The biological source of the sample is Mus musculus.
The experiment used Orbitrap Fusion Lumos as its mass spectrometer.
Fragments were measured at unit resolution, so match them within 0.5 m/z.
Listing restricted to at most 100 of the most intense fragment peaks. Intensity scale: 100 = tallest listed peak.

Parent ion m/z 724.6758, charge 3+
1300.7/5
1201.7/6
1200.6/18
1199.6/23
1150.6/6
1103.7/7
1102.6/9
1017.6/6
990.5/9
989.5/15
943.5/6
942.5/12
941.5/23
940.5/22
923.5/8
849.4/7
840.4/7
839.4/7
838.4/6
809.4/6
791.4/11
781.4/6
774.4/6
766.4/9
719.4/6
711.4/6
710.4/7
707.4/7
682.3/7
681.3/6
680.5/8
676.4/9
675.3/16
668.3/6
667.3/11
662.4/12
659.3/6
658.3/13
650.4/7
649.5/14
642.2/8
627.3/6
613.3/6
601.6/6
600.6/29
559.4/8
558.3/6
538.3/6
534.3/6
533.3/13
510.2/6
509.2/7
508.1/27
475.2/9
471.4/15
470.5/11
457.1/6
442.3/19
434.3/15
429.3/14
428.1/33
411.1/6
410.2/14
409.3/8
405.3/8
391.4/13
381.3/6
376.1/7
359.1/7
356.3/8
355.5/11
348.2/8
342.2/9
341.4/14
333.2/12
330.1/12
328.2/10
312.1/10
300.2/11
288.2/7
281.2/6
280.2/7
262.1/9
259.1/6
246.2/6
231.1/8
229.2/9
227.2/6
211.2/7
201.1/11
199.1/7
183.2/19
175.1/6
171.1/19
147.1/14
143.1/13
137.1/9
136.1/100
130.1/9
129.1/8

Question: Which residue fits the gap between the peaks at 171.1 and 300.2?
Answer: The gap amounts to 129.1; the matching residue is glutamate (E) at residue mass 129.0.

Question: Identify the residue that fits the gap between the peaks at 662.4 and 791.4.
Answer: The difference is 129.0, which corresponds to glutamate (E), residue mass 129.0.

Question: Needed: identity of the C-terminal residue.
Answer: It is lysine (K).

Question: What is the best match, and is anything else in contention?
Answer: VAEFNNVTPLS[+79.9663]EEEVTSVK - 95%

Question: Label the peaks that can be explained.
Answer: 129.1 = y1-H2O, 130.1 = y1-NH3, 143.1 = a2, 147.1 = y1, 171.1 = b2, 229.2 = y2-NH3, 246.2 = y2, 300.2 = b3, 333.2 = y3, 434.3 = y4, 533.3 = y5, 600.6 = y11-H3PO4^2+ or y10^2+, 649.5 = y11^2+, 658.3 = b6-NH3, 659.3 = b6-NH3 isotope, 662.4 = y6, 675.3 = b6, 676.4 = b6 isotope, 682.3 = b12-H2O^2+, 791.4 = y7, 989.5 = y9-H3PO4, 990.5 = y9-H3PO4 isotope, 1199.6 = y11-H3PO4, 1300.7 = y12-H3PO4